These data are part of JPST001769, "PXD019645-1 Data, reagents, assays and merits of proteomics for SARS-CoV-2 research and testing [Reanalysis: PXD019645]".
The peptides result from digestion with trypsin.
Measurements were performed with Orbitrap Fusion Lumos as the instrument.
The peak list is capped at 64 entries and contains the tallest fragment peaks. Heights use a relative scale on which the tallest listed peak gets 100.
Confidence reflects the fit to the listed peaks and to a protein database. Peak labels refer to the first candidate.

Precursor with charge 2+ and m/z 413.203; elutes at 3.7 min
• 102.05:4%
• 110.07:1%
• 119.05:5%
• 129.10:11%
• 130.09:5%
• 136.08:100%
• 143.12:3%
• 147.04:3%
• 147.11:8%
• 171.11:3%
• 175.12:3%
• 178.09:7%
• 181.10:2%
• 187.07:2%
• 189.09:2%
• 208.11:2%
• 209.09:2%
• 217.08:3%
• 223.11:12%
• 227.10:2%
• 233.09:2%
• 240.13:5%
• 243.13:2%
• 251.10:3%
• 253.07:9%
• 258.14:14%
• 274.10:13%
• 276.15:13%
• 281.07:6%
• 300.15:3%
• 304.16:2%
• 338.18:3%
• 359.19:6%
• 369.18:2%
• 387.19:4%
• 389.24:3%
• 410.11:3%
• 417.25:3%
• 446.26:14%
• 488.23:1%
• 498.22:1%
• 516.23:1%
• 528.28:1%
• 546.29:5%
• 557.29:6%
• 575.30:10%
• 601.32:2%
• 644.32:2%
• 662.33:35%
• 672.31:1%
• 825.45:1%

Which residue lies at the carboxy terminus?
It is lysine (K).

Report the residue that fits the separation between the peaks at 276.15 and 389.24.
That is a gap of 113.09, so it matches leucine or isoleucine (L/I) (residue mass 113.08).

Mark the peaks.
mz,ion
147.11,y1 +K
276.15,y2 +E
389.24,y3 +L
446.26,y4 +G
575.30,y5 +E
662.33,y6 +S
251.10,b2 +YS
129.10,y1-H2O
130.09,y1-NH3
258.14,y2-H2O
557.29,y5-H2O
233.09,b2-H2O
223.11,a2
143.12,internal GL-CO
171.11,internal GL
187.07,internal EG
189.09,internal SE-CO
217.08,internal SE
243.13,internal LE
274.10,internal SEG
300.15,internal EGL
387.19,internal SEGL
102.05,Imm-E
136.08,Imm-Y

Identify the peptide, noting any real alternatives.
1. YSEGLEK	very high, 99%

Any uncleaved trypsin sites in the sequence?
Zero missed sites.

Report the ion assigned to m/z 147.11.
m/z 147.11 represents y1, namely the last residue (K), charge 1+.